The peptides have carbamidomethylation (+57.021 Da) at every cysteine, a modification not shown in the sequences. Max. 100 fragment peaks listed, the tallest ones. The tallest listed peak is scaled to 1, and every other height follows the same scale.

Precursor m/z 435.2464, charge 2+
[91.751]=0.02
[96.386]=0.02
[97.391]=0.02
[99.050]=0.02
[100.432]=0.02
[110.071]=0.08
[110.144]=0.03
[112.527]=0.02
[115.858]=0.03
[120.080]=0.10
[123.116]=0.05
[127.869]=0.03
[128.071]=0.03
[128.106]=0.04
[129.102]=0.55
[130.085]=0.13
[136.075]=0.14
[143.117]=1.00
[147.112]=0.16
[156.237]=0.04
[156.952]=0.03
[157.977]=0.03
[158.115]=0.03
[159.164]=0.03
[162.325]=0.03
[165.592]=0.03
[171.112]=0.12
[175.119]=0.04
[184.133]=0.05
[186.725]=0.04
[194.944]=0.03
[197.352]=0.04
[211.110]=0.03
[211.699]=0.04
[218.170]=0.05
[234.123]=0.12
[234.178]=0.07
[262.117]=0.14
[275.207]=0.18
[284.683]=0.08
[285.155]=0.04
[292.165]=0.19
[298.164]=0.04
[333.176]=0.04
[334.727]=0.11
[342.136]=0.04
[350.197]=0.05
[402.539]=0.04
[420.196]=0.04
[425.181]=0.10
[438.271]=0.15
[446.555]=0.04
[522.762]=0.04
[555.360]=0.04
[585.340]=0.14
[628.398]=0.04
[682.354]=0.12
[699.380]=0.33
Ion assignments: 147.11 y1+, 275.21 y2+, 438.27 y3+, 585.34 y4+, 699.38 y5+, 350.20 y5++, 171.11 b2+, 285.16 b3+, 129.10 y1-H2O+, 130.09 y1-NH3+, 682.35 y5-NH3+, 143.12 a2+, 234.12 int NF-CO, 262.12 int NF, 292.17 int YK, 425.18 int NFY, 120.08 F immonium, 136.08 Y immonium
Leading candidate: GLNFYKK
Confidence: 0.98
Modified residues: none | Chemical formula: C42H64N10O10 | Explained intensity: 70% | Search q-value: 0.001 | Source protein: Glycoside hydrolase family 92 (Fjoh_2032, A5FIB1) | Organism: Flavobacterium johnsoniae | Residues the ladder does not order: G1-L2

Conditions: Organism(s): Flavobacterium johnsoniae UW101. Sample conditions: strain: UW101; extract: SDS-PAGE gel bands, trypsin digest. Protein digestion was performed with trypsin. Spectrometer: Orbitrap Fusion Lumos.